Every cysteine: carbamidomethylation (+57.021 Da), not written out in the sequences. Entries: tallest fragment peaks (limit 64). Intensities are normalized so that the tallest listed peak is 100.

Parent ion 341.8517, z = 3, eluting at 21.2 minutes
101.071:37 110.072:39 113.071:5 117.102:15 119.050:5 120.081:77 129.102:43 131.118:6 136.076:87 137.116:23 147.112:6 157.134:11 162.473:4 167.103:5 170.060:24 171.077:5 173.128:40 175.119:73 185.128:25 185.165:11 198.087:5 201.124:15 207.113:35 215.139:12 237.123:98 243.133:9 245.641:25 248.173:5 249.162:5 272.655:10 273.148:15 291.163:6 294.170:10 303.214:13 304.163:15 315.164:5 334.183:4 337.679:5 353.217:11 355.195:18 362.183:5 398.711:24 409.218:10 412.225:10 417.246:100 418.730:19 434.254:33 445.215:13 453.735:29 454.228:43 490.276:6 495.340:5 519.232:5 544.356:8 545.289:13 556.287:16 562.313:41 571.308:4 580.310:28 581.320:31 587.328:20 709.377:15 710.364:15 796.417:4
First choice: VQSFQMKR (0.99)
Modified residues: none
Elemental formula: C44H74N14O12S
Calculated monoisotopic mass: 1022.5331 Da
Bond coverage: 6 of 7
Organism: Homo sapiens
Neutral mass: 1022.533 Da
Peak assignments: imm(Q) (101.071), imm(F) (120.081), y1 (175.119), y4-NH3++ (273.148), y2 (303.214), b3 (315.164), y5++ (355.195), y6++ (398.711), y3 (434.254), b4-NH3 (445.215), y7-H2O++ (453.735), y7-NH3++ (454.228), y4-NH3 (545.289), y4 (562.313), y5 (709.377), y6 (796.417)

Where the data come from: Derived from Homo sapiens. Recorded for this sample: material: UPS1 protein standard spike-in; dose: 300 fmol UPS1; method: Q Exactive shotgun LC-MS/MS. Cleaved with trypsin. Fragmentation type: HCD.